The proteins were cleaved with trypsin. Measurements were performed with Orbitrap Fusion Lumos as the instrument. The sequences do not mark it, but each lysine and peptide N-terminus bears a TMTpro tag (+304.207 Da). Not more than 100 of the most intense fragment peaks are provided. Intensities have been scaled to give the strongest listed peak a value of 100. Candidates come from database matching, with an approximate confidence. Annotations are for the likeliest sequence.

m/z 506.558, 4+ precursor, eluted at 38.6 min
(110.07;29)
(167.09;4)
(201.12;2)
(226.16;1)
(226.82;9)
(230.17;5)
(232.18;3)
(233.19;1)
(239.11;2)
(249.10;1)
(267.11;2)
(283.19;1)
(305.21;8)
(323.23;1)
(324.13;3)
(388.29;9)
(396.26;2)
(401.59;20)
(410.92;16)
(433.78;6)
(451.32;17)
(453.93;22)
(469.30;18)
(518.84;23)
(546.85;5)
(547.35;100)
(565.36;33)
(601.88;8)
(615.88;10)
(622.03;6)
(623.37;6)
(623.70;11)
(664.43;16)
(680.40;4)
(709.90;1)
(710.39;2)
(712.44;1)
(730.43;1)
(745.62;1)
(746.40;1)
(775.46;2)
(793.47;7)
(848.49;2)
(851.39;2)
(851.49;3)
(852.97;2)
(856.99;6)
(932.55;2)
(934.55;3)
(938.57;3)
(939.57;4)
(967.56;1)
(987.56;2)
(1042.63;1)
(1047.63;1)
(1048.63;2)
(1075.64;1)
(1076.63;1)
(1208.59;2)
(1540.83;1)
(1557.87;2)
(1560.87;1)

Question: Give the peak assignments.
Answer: {"imm H": 110.07, "y1++": 226.16, "int HE-CO": 239.11, "int HE-H2O": 249.10, "int HE": 267.11, "y2++": 283.19, "tag ion": 305.21, "int GHE": 324.13, "b6+++": 410.92, "b2++": 433.78, "y1": 451.32, "b7+++": 453.93, "b3++": 469.30, "b4++": 518.84, "b5++": 547.35, "y2": 565.36, "b6++": 615.88, "y3": 664.43, "b7++": 680.40, "y4-H2O": 775.46, "y4": 793.47, "y6": 987.56}

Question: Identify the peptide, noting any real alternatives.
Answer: EKAVGHEVNK
Reliability: confident

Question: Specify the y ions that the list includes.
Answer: y1, y2, y3, y4 and y6.

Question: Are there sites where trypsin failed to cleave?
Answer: Cleavage did not occur after K2; the total is 1.

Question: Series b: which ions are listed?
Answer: b2, b3, b4, b5, b6 and b7.